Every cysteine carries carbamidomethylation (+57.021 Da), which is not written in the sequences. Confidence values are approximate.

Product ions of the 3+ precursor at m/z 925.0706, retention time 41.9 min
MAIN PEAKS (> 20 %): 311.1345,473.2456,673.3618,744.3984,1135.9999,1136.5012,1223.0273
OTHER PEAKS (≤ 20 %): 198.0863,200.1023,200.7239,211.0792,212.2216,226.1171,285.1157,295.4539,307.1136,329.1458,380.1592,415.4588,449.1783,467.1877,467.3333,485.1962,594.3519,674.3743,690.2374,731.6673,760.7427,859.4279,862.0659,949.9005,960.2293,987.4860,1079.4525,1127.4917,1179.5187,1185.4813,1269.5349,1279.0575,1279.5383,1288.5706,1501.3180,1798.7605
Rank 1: EAQSSPQFQDHTEGEDQDASIPSGGR [90%]
PTMs: none; Calculated monoisotopic mass: 2772.1859 Da; Error: +1.5 ppm; Cleavages seen: 10 of 25; Protein: E3 ubiquitin-protein ligase RNF213 (RNF213, Q63HN8); Position in protein: 189-214; Organism: Homo sapiens
Peak annotations: 200.1023 is internal AQ, 226.1171 is internal PQ, 311.1345 is b3-H2O, 329.1458 is b3, 473.2456 is y5, 485.1962 is b5-H2O, 673.3618 is y7, 744.3984 is y8, 859.4279 is y9, 949.9005 is y18^2+, 987.4860 is y10, 1127.4917 is y21-NH3^2+, 1135.9999 is y21^2+, 1136.5012 is y21^2+ isotope, 1179.5187 is y22^2+, 1223.0273 is y23^2+, 1288.5706 is y13

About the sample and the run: Organism: Homo sapiens. Peptide fragmentation: HCD.